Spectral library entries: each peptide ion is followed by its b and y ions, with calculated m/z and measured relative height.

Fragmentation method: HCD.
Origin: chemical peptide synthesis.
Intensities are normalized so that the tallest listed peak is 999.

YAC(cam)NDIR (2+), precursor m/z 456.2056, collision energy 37
288.203:999 y2
748.341:414 y6
677.304:391 y5
175.119:344 y1
517.273:118 y4
403.230:65 y3
235.108:65 b2
339.155:32 y5²⁺

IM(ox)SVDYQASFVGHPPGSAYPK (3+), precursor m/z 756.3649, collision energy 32
816.425:999 y8
244.166:700 y2
261.127:416 b2
1010.505:259 y10
910.934:181 y17²⁺
1003.984:157 y19²⁺
348.159:150 b3
1343.674:138 y13
147.113:132 y1
853.420:122 y16²⁺
1414.711:117 y14
719.372:112 y7
1109.574:98 y11
771.889:92 y15²⁺
707.859:90 y14²⁺
953.484:85 y9
408.716:82 y8²⁺
407.229:82 y3
672.341:72 y13²⁺
1256.642:59 y12
960.468:57 y18²⁺
1077.502:48 y20²⁺
505.756:33 y10²⁺
562.254:33 b5
622.320:22 y6
565.298:21 y5
477.246:21 y9²⁺
478.266:17 y4

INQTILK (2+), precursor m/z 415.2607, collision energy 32
716.430:999 y6
260.197:358 y2
147.113:351 y1
474.329:274 y4
602.387:273 y5
373.281:185 y3
228.134:148 b2
457.241:128 b4
570.325:50 b5
356.193:34 b3
358.719:5 y6²⁺
301.697:3 y5²⁺

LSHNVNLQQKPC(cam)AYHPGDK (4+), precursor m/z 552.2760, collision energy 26
416.214:999 y4
522.732:956 y9²⁺
787.373:818 y7
665.337:613 b6
650.809:549 y11²⁺
551.944:542 b14³⁺
714.838:517 y12²⁺
771.380:502 y13²⁺
669.327:409 y17³⁺
828.402:395 y14²⁺
586.779:332 y10²⁺
687.330:307 b18³⁺
551.294:304 b5
201.123:286 b2
333.172:276 b6²⁺
1044.457:271 y9
452.225:240 b4
698.338:239 y18³⁺
147.113:215 y1
597.630:213 b15³⁺
778.421:201 b7
338.182:196 b3
827.412:195 b14²⁺
553.273:194 y5
394.190:186 y7²⁺
514.589:164 y13³⁺
623.641:115 y16³⁺
906.479:112 b8
895.941:69 b15²⁺
389.714:69 b7²⁺
453.743:64 b8²⁺
716.336:63 y6
208.611:59 y4²⁺
476.894:56 y12³⁺
1034.538:53 b9
745.880:47 b13²⁺
434.208:46 y11³⁺
348.824:37 y9³⁺

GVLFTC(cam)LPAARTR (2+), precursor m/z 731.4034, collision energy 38
270.181:999 b3
175.119:966 y1
671.395:965 y6
596.816:497 y10²⁺
157.097:418 b2
1045.557:402 y9
653.358:390 y11²⁺
944.509:384 y8
523.282:354 y9²⁺
276.167:279 y2
336.201:279 y6²⁺
1305.710:253 y11
1192.625:134 y10
678.328:103 b6
417.250:79 b4

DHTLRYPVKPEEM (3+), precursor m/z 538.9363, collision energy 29
681.858:999 y11²⁺
253.093:711 b2
150.058:288 y1
505.196:208 y4
631.334:197 y10²⁺
733.375:171 b12²⁺
491.759:138 b8²⁺
312.167:131 b5²⁺
393.698:129 b6²⁺
668.854:105 b11²⁺
354.141:71 b3
982.510:68 b8
829.412:64 y7
633.291:53 y5
786.389:52 b6
555.806:51 b9²⁺
442.225:49 b7²⁺
279.101:49 y2
415.210:47 y7²⁺
623.326:39 b5
1110.605:38 b9
574.792:32 y9²⁺
604.333:29 b10²⁺
732.360:17 y6
467.225:11 b4
408.144:9 y3
317.149:9 y5²⁺

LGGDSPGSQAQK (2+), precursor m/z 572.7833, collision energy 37
715.373:999 y7
802.405:286 y8
1031.475:244 y11
171.113:232 b2
358.190:176 y7²⁺
346.208:144 y3
228.134:131 b3
561.299:84 y5
147.113:83 y1
618.321:68 y6
343.161:55 b4

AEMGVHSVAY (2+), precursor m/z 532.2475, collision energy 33
182.081:999 y1
201.087:643 b2
253.118:328 y2
712.308:223 b7
863.408:203 y8
882.414:198 b9
811.377:179 b8
576.278:140 y5
625.276:122 b6
732.367:108 y7
389.149:32 b4
488.217:31 b5
356.658:23 b7²⁺
675.346:18 y6
992.451:18 y9
432.208:17 y8²⁺
332.127:11 b3
406.192:5 b8²⁺

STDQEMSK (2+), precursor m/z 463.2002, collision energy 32
147.113:999 y1
737.313:893 y6
189.087:471 b2
365.185:320 y3
234.145:300 y2
622.286:286 y5
494.228:208 y4
838.361:84 y7

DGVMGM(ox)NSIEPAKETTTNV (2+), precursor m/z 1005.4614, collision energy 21
960.500:999 y9
1050.423:917 b10
946.922:459 b18²⁺
1089.542:442 y10
869.903:416 y16²⁺
889.900:323 b17²⁺
947.948:247 y18²⁺
333.177:228 y3
272.124:200 b3
1677.746:179 b16
232.129:169 y2
1346.608:166 b13
921.380:166 b9
1475.651:162 b14
804.383:162 y15²⁺
721.264:161 b7
1202.626:161 y11
434.225:153 y4
839.377:150 b16²⁺
1576.698:141 b15
535.272:114 y5

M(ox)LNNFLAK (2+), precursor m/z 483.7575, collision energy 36
218.150:999 y2
147.113:837 y1
706.388:480 y6
331.234:410 y3
261.127:265 b2
478.302:236 y4
592.345:177 y5
819.472:104 y7
636.281:98 b5
375.170:66 b3

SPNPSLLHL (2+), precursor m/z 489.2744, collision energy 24
679.414:999 y6
445.758:542 y8²⁺
793.457:387 y7
185.092:317 b2
397.232:279 y7²⁺
423.727:258 b8²⁺
269.161:176 y2
340.211:151 y6²⁺
582.361:97 y5
299.135:93 b3
709.388:87 b7
382.245:68 y3
495.329:44 y4
132.102:41 y1
846.447:20 b8
596.304:16 b6
396.188:14 b4

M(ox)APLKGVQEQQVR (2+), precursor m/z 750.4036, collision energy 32
641.367:999 y11²⁺
943.496:917 y8
536.299:317 y9²⁺
1281.727:297 y11
1071.591:288 y9
787.406:225 y6
219.080:121 b2
886.474:99 y7
1184.675:89 y10
530.305:86 y4
676.886:83 y12²⁺
316.133:71 b3
659.347:71 y5
175.119:70 y1
592.841:69 y10²⁺
429.217:58 b4
713.401:25 b7
402.246:22 y3
274.187:21 y2
1352.765:19 y12
614.333:16 b6
557.312:6 b5
841.460:6 b8
1098.561:6 b10
1325.688:5 b12
970.503:5 b9

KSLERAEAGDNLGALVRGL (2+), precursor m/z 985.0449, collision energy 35
912.562:999 y9
1057.527:651 b10
756.418:317 y15²⁺
706.860:273 b14²⁺
1155.648:244 y12
671.341:205 b13²⁺
890.987:205 b17²⁺
814.442:203 b7
1355.728:187 y14
685.436:177 y7
345.224:174 y3
614.362:166 b5
1084.611:143 y11
1284.691:125 y13
763.402:100 b15²⁺
586.289:98 b11²⁺
444.293:96 y4
798.520:91 y8
919.498:85 b18²⁺
877.481:81 y17²⁺
557.377:77 y5
1171.570:68 b11
642.831:65 b12²⁺
628.414:58 y6
920.997:55 y18²⁺
1027.589:52 y10
458.261:46 b4
216.134:46 b2
942.500:46 b9
1412.713:42 b14
885.479:39 b8
1341.676:36 b13
812.936:29 b16²⁺
329.218:27 b3
820.939:26 y16²⁺
529.267:22 b10²⁺
189.123:21 y2
132.102:15 y1